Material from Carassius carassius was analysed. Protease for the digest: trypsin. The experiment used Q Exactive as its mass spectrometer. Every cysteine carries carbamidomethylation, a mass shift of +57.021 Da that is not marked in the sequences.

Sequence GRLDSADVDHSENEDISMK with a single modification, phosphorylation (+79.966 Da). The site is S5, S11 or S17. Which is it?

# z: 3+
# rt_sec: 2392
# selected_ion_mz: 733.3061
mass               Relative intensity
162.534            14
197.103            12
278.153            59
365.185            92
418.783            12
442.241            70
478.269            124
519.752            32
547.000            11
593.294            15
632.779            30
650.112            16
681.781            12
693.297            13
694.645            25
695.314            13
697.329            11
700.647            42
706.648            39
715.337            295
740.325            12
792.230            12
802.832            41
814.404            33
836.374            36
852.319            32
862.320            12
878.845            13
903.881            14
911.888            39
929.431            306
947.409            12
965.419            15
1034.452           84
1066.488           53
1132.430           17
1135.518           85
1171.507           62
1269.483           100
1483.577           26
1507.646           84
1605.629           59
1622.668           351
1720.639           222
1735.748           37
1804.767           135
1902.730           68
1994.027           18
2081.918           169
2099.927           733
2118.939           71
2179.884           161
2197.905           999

The residue carrying it is S11: GRLDSADVDHS[+79.9663]ENEDISMK. ion(s): b(7) at 715.337, b(9) at 929.431 and y(10) at 1269.483 | fits: S11 | does not fit: S5. The ion evidence from y(3) at 365.185, y(4) at 478.269 and b(15) at 1720.639 matches a modified S11 and not a modification on S17.

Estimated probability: 99%
Ion assignments:
y(2) 278.153
y(3) 365.185
y(4) 478.269
y(5) 593.294
y(7) 836.374
y(8) 965.419
y(9) 1132.430
y(10) 1269.483
y(12) 1483.577
y(15)++ 878.845
b(4) 442.241
b(7) 715.337
b(8) 814.404
b(9) 929.431
b(10) 1066.488
b(14) 1605.629
b(15) 1720.639
y(8)-H2O 947.409
y(9)-H3PO4 1034.452
y(10)-H3PO4 1171.507
y(12)-H3PO4++ 693.297
b(2)-NH3 197.103
b(7)-H2O 697.329
b(11)-H3PO4 1135.518
b(12)-H3PO4++ 632.779
b(14)-H3PO4 1507.646
b(15)-H3PO4 1622.668
b(15)-NH3++ 852.319
b(16)-H3PO4 1735.748
b(17)-H2O 1902.730
b(17)-H3PO4++ 911.888
prec-H3PO4+++ 700.647
prec 2197.905